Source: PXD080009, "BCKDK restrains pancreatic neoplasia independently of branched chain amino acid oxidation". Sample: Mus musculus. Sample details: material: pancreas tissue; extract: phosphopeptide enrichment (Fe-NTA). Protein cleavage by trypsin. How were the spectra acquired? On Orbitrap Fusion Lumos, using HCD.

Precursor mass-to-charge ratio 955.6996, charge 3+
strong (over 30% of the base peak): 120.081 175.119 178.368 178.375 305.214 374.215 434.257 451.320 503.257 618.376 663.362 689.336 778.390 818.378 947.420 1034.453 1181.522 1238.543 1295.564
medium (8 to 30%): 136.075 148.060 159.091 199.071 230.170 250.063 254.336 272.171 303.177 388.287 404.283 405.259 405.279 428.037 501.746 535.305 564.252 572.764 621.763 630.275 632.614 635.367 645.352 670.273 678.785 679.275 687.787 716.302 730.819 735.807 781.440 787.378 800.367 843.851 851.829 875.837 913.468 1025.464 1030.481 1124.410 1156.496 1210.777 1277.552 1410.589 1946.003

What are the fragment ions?
175.12 is y1, 303.18 is y2, 374.22 is y3, 503.26 is y4, 689.34 is y5, 818.38 is y6, 947.42 is y7, 1034.45 is y8, 1181.52 is y9, 1238.54 is y10, 1295.56 is y11, 1410.59 is y12, 434.26 is b1, 535.31 is b2, 663.36 is b3, 778.39 is b4, 800.37 is y6-H2O, 1277.55 is y11-H2O, 645.35 is b3-H2O, 635.37 is a3, 120.08 is Imm-F, 159.09 is Imm-W, 305.21 is whole tag

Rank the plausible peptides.
[TMTpro]-ETQDS[Phospho]GS[Phospho]GNDDGGFSEEWEAQR
Match confidence: 0.99